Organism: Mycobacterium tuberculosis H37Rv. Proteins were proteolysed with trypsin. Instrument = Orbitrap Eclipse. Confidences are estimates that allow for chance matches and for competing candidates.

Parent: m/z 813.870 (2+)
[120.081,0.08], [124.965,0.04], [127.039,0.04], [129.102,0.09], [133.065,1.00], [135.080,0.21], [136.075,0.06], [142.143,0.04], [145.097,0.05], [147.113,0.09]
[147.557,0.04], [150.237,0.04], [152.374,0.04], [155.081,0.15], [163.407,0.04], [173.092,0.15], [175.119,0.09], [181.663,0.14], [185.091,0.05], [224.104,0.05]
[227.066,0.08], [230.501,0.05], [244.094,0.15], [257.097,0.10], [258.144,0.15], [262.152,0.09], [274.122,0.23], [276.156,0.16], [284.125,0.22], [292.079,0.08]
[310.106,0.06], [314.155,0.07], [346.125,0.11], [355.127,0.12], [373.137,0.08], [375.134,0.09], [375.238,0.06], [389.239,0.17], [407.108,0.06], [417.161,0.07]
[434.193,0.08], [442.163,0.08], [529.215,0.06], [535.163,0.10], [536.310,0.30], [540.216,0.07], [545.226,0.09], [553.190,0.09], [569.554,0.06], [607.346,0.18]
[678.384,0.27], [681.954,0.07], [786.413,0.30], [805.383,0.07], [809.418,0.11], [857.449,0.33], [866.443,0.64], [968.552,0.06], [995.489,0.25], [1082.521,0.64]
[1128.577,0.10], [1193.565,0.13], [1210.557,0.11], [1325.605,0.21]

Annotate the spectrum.
120.081  immonium F
129.102  y1-18
145.097  a2
147.113  y1
155.081  b2-18
173.092  b2
244.094  internal-DQ
258.144  y2-18
274.122  internal-MAA
276.156  y2
284.125  b3-18
346.125  internal-TED
355.127  internal-EDQ-18
373.137  internal-EDQ
389.239  y3
417.161  b4
536.310  y4
545.226  b5
607.346  y5
678.384  y6
809.418  y7
866.443  y8
995.489  y9
1082.521  y10
1193.565  y11-17
1325.605  y12

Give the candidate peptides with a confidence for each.
ATEDQSEGMAAFIEK
Posterior probability: 99%

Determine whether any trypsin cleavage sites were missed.
Count: 0.

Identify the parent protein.
Probable enoyl-CoA hydratase EchA8 (echA8, P9WNN9), residues 235 to 249.

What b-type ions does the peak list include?
b2, b4 and b5.